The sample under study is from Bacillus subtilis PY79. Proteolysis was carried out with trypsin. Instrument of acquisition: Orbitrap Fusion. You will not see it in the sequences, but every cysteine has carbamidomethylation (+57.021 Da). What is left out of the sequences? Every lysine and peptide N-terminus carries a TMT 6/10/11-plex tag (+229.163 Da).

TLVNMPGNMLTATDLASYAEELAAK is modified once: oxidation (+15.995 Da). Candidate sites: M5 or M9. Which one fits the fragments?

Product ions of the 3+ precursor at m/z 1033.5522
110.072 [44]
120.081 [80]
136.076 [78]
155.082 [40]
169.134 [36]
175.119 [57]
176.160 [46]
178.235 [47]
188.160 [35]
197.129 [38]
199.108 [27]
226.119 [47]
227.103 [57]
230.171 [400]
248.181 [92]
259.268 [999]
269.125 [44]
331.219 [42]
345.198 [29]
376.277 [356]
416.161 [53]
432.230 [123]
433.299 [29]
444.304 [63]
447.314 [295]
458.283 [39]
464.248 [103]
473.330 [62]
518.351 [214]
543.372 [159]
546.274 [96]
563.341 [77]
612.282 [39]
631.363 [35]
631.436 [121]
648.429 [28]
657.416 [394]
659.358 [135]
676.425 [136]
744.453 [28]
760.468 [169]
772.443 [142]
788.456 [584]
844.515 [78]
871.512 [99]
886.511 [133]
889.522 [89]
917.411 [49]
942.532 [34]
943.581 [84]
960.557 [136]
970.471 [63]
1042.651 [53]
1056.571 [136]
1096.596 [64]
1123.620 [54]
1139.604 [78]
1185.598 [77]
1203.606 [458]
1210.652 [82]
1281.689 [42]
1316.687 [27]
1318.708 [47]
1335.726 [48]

The site is M9, that is, TLVNMPGNM[Oxidation]LTATDLASYAEELAAK. ion(s): b5 at 788.456 and b8 at 1056.571 | fits: M9 | does not fit: M5.

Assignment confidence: 90%
Marked peaks: 136.08 = imm(Y); 155.08 = internal PG; 230.17 = cleaved tag; 269.13 = internal PGN; 331.22 = b1; 376.28 = y1; 416.16 = internal PGNM[Oxidation]; 444.30 = b2; 447.31 = y2; 518.35 = y3; 543.37 = b3; 631.44 = y4; 657.42 = b4; 788.46 = b5; 871.51 = y6-18; 889.52 = y6; 942.53 = b7; 960.56 = y7; 1056.57 = b8; 1123.62 = y8; 1139.60 = b9-64; 1185.60 = b9-18; 1203.61 = b9; 1210.65 = y9; 1281.69 = y10; 1316.69 = b10